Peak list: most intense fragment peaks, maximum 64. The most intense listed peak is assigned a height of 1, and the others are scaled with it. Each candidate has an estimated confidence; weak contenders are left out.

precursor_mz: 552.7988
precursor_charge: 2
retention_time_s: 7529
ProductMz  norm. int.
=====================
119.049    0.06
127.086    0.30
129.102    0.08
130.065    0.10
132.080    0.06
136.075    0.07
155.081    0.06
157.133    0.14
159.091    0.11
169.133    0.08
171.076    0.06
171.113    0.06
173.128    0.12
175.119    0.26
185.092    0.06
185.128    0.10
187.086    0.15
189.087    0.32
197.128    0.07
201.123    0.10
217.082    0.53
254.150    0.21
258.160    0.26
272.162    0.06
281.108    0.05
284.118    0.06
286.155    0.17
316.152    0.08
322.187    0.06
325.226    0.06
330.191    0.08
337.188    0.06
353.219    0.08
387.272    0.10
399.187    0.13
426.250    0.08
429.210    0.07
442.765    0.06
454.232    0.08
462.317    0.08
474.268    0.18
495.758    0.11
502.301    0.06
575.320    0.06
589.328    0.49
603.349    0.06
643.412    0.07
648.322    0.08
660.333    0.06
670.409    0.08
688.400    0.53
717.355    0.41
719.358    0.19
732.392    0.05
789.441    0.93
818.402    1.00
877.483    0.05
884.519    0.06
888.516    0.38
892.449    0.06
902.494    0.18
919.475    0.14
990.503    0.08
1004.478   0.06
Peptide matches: {"SEVTVSDVLR": "99%"}
Mods: none; Mass error: +0.7 ppm; Explained intensity: 38%; Bond coverage: 7 of 9; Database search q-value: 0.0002; Protein's organism: Mycobacterium tuberculosis; Order not fixed by the main ion series: S1-E2, V8-L9
Peak labels: 175.119 [y1+], 189.087 [a2+], 217.082 [b2+], 316.152 [b3+], 387.272 [y3+], 399.187 [b4-H2O+], 502.301 [y4+], 589.328 [y5+], 688.400 [y6+], 789.441 [y7+], 888.516 [y8+]
Probable co-eluting peptide: VWTGADALDR, 2+, precursor 552.28. Ions: 286.155 [b2+], 474.268 [y4+], 660.333 [y6+], 717.355 [y7+], 818.402 [y8+], 1004.478 [y9+]

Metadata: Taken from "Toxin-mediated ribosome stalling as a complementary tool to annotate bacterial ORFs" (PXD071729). Organism: Mycobacterium tuberculosis H37Rv. Enzyme used for proteolysis: trypsin. Instrument for these spectra: Orbitrap Eclipse.